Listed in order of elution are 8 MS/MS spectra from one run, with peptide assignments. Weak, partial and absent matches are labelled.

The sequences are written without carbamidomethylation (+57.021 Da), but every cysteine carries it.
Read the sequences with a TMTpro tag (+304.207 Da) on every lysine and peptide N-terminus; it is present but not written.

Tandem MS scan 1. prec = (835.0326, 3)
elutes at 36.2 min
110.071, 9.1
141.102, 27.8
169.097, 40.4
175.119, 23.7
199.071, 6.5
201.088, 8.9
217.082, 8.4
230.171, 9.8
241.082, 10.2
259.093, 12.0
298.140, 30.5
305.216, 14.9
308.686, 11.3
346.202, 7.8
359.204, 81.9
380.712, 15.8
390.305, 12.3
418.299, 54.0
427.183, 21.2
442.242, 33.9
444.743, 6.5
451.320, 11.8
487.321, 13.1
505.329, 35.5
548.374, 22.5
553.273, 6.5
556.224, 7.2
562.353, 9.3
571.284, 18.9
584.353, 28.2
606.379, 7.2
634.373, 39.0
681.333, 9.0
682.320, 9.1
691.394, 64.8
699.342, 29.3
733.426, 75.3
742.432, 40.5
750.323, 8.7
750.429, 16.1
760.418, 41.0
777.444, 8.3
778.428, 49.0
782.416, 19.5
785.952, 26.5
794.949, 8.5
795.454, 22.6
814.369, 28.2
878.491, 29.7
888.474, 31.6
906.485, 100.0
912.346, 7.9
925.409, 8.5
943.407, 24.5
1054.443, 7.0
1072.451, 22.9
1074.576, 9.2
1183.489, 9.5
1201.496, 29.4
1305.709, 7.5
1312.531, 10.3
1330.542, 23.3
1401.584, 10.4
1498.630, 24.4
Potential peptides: {"LSEGSQPAEEEEDQET[Phospho]PSR at M+1": 0.85, "LSEGSQPAEEEEDQETPS[Phospho]R at M+1": 0.15}
Share of listed intensity explained: 72% | Source protein: Apoptotic chromatin condensation inducer in the nucleus (ACIN1, Q9UKV3) | Location: 239-257 | Organism: Homo sapiens
Ions assigned for the leading candidate: 141.102 internal PA-CO, 169.097 internal PA, 175.119 y1, 199.071 internal SE-H2O, 201.088 internal AE, 217.082 internal SE, 241.082 internal EE-H2O, 259.093 internal EE, 298.140 internal PAE, 305.216 tag ion, 359.204 y3, 390.305 a1, 418.299 b1, 427.183 internal PAEE, 442.242 y4-H3PO4, 487.321 b2-H2O, 505.329 b2, 556.224 internal PAEEE, 571.284 y5-H3PO4, 606.379 a3, 634.373 b3, 691.394 b4, 699.342 y6-H3PO4, 750.429 a5, 760.418 b5-H2O, 778.428 b5, 814.369 y7-H3PO4, 878.491 a6, 888.474 b6-H2O, 906.485 b6, 912.346 y7, 943.407 y8-H3PO4, 1072.451 y9-H3PO4, 1074.576 b8, 1201.496 y10-H3PO4, 1330.542 y11-H3PO4, 1401.584 y12-H3PO4, 1498.630 y13-H3PO4

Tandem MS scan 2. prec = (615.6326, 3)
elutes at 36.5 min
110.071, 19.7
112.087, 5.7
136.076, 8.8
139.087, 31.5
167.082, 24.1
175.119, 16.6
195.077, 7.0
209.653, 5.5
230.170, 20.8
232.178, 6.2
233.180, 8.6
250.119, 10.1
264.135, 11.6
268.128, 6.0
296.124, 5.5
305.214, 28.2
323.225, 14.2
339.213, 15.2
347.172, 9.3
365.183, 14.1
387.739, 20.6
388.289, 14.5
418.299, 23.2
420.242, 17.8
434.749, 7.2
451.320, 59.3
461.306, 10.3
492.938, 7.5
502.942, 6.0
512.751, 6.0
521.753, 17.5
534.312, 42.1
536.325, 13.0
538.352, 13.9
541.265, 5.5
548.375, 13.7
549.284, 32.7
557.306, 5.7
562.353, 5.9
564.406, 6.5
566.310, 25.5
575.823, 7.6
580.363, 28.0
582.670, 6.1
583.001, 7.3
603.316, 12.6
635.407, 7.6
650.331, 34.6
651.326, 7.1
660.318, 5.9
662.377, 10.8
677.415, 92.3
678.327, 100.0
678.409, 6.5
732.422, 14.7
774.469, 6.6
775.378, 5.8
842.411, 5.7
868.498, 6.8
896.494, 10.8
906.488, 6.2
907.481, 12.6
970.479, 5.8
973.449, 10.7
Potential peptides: {"DEEPES[Phospho]PPEK": 0.99}
Precursor error: +1.2 ppm | Share of listed intensity explained: 45% | Source protein: Nuclear ubiquitous casein and cyclin-dependent kinase substrate 1 (NUCKS1, Q9H1E3) | Location: 209-218 | Organism: Homo sapiens
Ions assigned: 305.214 tag ion, 339.213 y3++, 387.739 y4++, 420.242 b1, 451.320 y1, 549.284 b2, 562.353 y2-H2O, 580.363 y2, 650.331 a3, 660.318 b3-H2O, 677.415 y3, 678.327 b3, 774.469 y4, 775.378 b4, 973.449 b6-H3PO4

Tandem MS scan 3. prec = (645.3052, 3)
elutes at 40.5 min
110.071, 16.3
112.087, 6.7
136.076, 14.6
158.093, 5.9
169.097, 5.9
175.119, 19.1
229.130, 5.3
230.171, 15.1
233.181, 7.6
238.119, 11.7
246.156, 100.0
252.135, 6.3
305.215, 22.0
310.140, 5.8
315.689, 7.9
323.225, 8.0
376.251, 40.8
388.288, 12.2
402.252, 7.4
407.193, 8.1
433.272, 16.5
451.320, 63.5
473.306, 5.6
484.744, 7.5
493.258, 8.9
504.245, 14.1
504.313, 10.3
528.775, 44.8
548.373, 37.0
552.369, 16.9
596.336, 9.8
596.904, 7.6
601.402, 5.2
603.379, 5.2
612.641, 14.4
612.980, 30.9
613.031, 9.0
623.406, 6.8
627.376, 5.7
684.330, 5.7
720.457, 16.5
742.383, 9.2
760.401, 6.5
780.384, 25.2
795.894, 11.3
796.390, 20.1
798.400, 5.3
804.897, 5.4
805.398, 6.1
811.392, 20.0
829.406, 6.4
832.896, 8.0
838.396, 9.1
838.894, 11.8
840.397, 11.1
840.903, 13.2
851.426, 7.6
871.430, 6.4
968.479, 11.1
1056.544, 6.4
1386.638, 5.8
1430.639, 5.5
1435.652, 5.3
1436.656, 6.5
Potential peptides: {"QYS[Phospho]DAPEEIRDAR": 0.99}
Precursor error: +1.8 ppm | Share of listed intensity explained: 46% | Source protein: Neuroguidin (NGDN, Q8NEJ9) | Location: 212-224 | Organism: Homo sapiens
Ions assigned: 112.087 immonium R-NH3, 136.076 immonium Y, 158.093 y1-NH3, 175.119 y1, 229.130 y2-NH3, 246.156 y2, 305.215 tag ion, 315.689 y5++, 433.272 b1, 484.744 y8-NH3++, 493.258 y8++, 528.775 y9++, 596.336 b2, 612.641 prec-H3PO4+++, 612.980 prec-H3PO4+++ 13C, 742.383 y6-NH3, 780.384 b4-H3PO4, 795.894 b11-H3PO4++, 796.390 b11-H3PO4++ 13C, 851.426 b5-H3PO4, 871.430 y7-NH3, 968.479 y8-NH3, 1056.544 y9

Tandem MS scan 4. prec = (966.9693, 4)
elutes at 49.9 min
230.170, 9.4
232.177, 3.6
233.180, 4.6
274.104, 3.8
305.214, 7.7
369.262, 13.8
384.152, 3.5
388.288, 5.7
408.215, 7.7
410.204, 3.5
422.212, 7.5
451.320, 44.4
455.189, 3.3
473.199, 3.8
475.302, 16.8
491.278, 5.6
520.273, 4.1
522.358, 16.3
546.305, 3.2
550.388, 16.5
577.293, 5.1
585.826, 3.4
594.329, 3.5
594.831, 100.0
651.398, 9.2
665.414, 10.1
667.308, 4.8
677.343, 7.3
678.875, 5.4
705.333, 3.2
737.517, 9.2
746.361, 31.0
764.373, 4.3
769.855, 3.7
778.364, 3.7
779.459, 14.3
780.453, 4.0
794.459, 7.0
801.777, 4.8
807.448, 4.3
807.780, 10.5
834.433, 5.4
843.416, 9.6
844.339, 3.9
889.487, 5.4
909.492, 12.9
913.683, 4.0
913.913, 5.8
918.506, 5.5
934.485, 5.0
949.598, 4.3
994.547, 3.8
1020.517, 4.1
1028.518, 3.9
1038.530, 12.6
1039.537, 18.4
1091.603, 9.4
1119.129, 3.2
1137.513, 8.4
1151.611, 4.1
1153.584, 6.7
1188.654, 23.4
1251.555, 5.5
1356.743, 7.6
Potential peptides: {"KPDGVKES[Phospho]TES[Phospho]S[Phospho]NTTIEDEDVK": 0.15, "KPDGVKES[Phospho]T[Phospho]ES[Phospho]SNTTIEDEDVK": 0.10, "KPDGVKES[Phospho]T[Phospho]ESS[Phospho]NTTIEDEDVK": 0.05, "KPDGVKEST[Phospho]ES[Phospho]S[Phospho]NTTIEDEDVK": 0.05}
Ions assigned for the leading candidate: 305.214 tag ion, 369.262 b1++, 451.320 y1, 475.302 b3++, 550.388 y2, 665.414 y3, 737.517 b1, 794.459 y4, 909.492 y5, 949.598 b3, 1020.517 y6-H2O, 1038.530 y6, 1151.611 y7

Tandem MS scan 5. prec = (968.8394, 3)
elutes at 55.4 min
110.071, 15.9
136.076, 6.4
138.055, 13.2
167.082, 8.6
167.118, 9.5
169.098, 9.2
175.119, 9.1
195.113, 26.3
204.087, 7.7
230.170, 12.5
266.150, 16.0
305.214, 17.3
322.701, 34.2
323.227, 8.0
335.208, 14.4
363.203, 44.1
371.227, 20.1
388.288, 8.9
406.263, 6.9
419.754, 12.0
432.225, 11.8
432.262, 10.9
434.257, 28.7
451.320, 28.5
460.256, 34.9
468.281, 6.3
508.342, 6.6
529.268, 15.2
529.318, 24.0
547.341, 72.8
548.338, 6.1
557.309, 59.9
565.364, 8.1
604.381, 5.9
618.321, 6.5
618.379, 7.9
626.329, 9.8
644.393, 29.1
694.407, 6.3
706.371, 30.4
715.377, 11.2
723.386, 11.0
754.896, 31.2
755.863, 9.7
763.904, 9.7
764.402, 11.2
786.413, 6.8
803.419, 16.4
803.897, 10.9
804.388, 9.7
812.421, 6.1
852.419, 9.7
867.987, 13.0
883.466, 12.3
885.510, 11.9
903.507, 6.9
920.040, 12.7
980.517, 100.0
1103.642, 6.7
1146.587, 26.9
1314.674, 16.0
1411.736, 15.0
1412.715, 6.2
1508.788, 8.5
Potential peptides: {"ELPPPPPAPPPPPAPS[Phospho]PPPAPATSSR at M+1": 0.99}
Share of listed intensity explained: 61% | Source protein: Histone-lysine N-methyltransferase 2B (KMT2B, Q9UMN6) | Location: 617-642 | Organism: Homo sapiens
Ions assigned: 167.118 internal PP-CO, 169.098 internal PA, 175.119 y1, 195.113 internal PP, 266.150 internal PPA, 305.214 tag ion, 363.203 internal PPPA, 406.263 a1, 432.225 y4-H2O, 434.257 b1, 460.256 internal PPPPA, 547.341 b2, 557.309 internal PPPPPA, 618.321 y6, 644.393 b3, 706.371 y15-H3PO4++, 754.896 y16-H3PO4++, 786.413 y8, 803.419 y17-H3PO4++, 852.419 y17++, 883.466 y9, 980.517 y10, 1103.642 b8, 1146.587 y12-H3PO4, 1314.674 y14-H3PO4, 1411.736 y15-H3PO4, 1508.788 y16-H3PO4

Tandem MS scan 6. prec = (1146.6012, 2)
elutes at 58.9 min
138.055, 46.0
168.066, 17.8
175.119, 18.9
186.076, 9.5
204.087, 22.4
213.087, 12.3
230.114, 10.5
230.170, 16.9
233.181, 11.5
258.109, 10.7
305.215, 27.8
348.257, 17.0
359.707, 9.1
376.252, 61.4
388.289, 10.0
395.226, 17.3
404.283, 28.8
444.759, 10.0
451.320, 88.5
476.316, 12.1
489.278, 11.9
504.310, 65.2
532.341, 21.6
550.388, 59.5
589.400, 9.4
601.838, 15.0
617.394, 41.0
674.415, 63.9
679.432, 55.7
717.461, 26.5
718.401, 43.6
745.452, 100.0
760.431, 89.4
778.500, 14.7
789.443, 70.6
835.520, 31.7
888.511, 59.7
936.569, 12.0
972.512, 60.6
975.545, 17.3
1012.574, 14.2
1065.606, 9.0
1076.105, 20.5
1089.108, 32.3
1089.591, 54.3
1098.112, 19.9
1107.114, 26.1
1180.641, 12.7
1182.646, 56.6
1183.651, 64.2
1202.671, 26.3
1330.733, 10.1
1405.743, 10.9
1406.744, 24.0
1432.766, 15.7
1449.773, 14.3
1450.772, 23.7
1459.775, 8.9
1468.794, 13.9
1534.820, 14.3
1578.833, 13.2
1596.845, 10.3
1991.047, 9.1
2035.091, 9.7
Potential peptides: {"AQLGAPTS[Phospho]PIPDSAIVNTR": 0.85, "AQLGAPT[Phospho]SPIPDSAIVNTR": 0.10}
Precursor error: +1.4 ppm | Share of listed intensity explained: 42% | Source protein: tRNA endonuclease ANKZF1 (ANKZF1, Q9H8Y5) | Location: 668-686 | Organism: Homo sapiens
Ions assigned for the leading candidate: 175.119 y1, 305.215 tag ion, 348.257 a1, 376.252 b1, 476.316 a2, 489.278 y4, 504.310 b2, 589.400 a3, 617.394 b3, 674.415 b4, 717.461 a5, 745.452 b5, 760.431 y7, 972.512 y9, 1012.574 b8-H3PO4, 1182.646 y11, 1183.651 y11 13C, 1449.773 y14-H3PO4, 1450.772 y14-H3PO4 13C

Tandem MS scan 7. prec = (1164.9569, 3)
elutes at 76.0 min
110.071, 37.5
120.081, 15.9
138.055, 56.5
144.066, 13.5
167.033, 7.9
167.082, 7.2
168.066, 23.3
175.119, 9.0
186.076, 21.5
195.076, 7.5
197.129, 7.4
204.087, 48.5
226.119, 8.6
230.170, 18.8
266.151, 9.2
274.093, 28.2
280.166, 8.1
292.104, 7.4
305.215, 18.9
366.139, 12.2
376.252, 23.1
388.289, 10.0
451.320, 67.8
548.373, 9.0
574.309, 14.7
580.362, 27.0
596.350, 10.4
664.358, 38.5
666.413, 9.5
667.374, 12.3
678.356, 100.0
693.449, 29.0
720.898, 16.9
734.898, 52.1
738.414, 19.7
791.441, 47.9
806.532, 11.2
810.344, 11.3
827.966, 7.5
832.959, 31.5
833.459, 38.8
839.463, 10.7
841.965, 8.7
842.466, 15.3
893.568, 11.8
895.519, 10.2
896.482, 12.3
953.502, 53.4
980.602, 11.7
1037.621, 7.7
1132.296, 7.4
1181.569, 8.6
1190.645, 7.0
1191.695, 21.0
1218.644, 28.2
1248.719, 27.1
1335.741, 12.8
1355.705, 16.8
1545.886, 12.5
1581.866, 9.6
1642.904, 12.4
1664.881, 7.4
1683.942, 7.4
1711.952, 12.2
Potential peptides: {"ASFGATGGPPAHLLTPS[Phospho]PLSGPGGSSLLEK at M+1": 0.85, "ASFGATGGPPAHLLT[Phospho]PSPLSGPGGSSLLEK at M+1": 0.10}
Share of listed intensity explained: 65% | Source protein: Histone-lysine N-methyltransferase 2D (KMT2D, O14686) | Location: 3183-3212 | Organism: Homo sapiens
Ions assigned for the leading candidate: 110.071 immonium H, 120.081 immonium F, 266.151 internal PPA, 305.215 tag ion, 376.252 b1, 451.320 y1, 580.362 y2, 596.350 y9++, 667.374 b4, 678.356 b12++, 693.449 y3, 734.898 b13++, 738.414 b5, 791.441 b14++, 806.532 y4, 832.959 b15-H2O++, 833.459 b15-H2O++ 13C, 839.463 b6, 841.965 b15++, 842.466 b15++ 13C, 893.568 y5, 896.482 b7, 953.502 b8, 980.602 y6, 1037.621 y7, 1190.645 a11, 1191.695 y9, 1218.644 b11, 1248.719 y10, 1335.741 y11, 1355.705 b12, 1545.886 y13, 1581.866 b14, 1711.952 y15-H3PO4

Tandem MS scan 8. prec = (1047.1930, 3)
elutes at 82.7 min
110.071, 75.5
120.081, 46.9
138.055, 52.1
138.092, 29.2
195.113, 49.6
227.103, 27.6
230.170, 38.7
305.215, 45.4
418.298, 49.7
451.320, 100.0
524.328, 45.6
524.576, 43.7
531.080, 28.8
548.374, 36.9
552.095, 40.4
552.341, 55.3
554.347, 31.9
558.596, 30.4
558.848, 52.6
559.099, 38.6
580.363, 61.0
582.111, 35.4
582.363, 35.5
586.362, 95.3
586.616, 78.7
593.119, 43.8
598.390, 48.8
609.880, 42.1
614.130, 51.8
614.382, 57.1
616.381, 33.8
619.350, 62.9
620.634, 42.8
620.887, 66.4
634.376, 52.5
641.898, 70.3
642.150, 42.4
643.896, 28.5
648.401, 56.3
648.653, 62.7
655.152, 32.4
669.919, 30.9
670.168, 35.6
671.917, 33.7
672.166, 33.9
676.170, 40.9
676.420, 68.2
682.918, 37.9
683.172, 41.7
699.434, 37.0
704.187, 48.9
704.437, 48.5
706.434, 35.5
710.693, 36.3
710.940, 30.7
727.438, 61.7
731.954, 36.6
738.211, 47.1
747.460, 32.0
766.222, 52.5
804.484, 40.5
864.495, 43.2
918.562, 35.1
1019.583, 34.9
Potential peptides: {"ISELGSQLS[Phospho]DEAVEDGLFHEFK at M+1": 0.55, "ISELGS[Phospho]QLSDEAVEDGLFHEFK at M+1": 0.30}
Source protein: RNA-binding protein 15 (RBM15, Q96T37) | Location: 174-195 | Organism: Homo sapiens
Ions assigned for the leading candidate: 110.071 immonium H, 120.081 immonium F, 305.215 tag ion, 418.298 b1, 451.320 y1, 598.390 y2, 634.376 b3, 727.438 y3, 747.460 b4, 804.484 b5, 864.495 y4, 1019.583 b7

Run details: The origin of the sample is Homo sapiens. Conditions of this sample: strain: HEC-50B; material: cells; time: 12 days culture; extract: phosphopeptides (Fe-NTA enrichment); mixed conditions: wild type and MAPK14 knockout, 2D monolayer and 3D spheroid; fraction: 3. Digestion: trypsin. The spectra come from Orbitrap Exploris 480, and fragmentation was by HCD.